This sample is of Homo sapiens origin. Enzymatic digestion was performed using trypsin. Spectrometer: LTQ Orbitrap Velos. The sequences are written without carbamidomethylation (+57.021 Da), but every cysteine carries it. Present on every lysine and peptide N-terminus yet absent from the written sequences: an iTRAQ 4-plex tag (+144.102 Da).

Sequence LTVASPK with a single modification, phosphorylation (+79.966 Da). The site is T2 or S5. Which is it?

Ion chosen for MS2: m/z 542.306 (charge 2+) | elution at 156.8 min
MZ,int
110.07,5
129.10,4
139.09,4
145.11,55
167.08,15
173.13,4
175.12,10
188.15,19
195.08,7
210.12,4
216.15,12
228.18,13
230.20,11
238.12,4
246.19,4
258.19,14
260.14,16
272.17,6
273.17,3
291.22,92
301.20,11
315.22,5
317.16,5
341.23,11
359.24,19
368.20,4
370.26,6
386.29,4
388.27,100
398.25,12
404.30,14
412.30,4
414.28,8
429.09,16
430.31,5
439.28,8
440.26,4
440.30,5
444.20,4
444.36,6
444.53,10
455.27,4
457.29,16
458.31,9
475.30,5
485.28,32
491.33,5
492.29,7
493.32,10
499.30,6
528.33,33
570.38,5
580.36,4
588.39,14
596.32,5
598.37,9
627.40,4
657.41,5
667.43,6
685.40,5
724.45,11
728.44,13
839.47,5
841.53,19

The assignment to S5 agrees with b2 at 359.24 and b3 at 458.31, while the assignment to T2 does not. The site turns out to be S5: LTVAS(ph)PK.

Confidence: 99%
Fragment matches:
145.11: intact tag
230.20: a1
258.19: b1
291.22: y1
341.23: b2-H2O
359.24: b2
370.26: y2-H2O
388.27: y2
430.31: a3
440.30: b3-H2O
457.29: y3-H3PO4
458.31: b3
493.32: parent-H3PO4++
528.33: y4-H3PO4
598.37: b5-H3PO4
627.40: y5-H3PO4
728.44: y6-H3PO4